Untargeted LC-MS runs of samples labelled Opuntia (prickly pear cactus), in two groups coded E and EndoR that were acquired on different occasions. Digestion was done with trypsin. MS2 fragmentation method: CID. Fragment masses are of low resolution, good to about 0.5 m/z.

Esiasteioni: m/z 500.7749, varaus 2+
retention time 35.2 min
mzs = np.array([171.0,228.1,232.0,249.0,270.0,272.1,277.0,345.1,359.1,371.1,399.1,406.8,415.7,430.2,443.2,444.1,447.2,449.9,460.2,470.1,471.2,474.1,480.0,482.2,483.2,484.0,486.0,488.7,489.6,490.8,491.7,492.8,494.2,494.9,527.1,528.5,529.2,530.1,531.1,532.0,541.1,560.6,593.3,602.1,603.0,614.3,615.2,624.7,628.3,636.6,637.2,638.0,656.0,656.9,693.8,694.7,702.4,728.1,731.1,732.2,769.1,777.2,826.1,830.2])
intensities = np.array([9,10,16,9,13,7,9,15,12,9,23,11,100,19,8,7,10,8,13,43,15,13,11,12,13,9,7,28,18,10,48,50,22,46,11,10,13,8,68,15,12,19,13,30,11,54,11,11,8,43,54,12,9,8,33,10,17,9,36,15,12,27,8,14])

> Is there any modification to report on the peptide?
No.

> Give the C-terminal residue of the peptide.
Arginine, i.e. R.

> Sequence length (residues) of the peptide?
Peptide length = 10 residues.

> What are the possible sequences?
GLVEAGEIGR
ID confidence: 99%

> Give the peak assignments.
| m/z | ion |
|---|---|
| 415.7 | y8++ |
| 531.1 | y5+ |
| 491.7 | precursor-H2O++ |
| 470.1 | b5+ |
| 731.1 | y7+ |
| 602.1 | y6+ |
| 399.1 | b4+ |
| 232.0 | y2+ |
| 471.2 | b5+ M+1 |
| 532.0 | y5+ M+1 |
| 732.2 | y7+ M+1 |
| 345.1 | y3+ |
| 830.2 | y8+ |
| 270.0 | b3+ |
| 474.1 | y4+ |
| 527.1 | b6+ |
| 603.0 | y6+ M+1 |
| 371.1 | a4+ |
| 171.0 | b2+ |

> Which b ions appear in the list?
b2, b3, b4, b5 and b6.

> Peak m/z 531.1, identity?
The m/z 531.1 peak is y5+, meaning the last 5 residues (GEIGR), charge 1+.

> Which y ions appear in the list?
y2, y3, y4, y5, y6, y7 and y8.